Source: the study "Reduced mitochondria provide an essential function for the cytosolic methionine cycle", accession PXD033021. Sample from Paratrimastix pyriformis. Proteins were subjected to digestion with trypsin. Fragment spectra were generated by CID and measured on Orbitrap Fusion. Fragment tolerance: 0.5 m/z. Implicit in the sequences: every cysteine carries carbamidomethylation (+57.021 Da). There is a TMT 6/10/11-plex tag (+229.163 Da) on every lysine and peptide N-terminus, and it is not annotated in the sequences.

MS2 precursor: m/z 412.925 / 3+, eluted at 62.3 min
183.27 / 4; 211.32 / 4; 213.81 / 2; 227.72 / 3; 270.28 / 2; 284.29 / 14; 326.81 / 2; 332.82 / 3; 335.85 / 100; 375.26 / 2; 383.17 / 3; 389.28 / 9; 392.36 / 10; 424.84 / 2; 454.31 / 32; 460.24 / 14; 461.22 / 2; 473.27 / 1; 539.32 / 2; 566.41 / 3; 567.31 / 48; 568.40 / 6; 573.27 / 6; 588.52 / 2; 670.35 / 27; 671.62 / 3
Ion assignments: 335.85 y6(2+), 567.31 b3, 454.31 b2, 670.35 y6, 284.29 b3(2+), 460.24 y4, 392.36 y7(2+), 389.28 y3 or b5(2+), 573.27 y5, 568.40 b3+i, 332.82 b4(2+), 227.72 b2(2+), 270.28 y2-18, 461.22 y4+i
Interpretation: SHLPLATIR
Estimated confidence: 99%
Lower-ranked matches: -
PTMs: only the fixed ones
Explained intensity: 91%
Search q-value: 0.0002
Residues the ladder does not order: S1-H2, A6-R9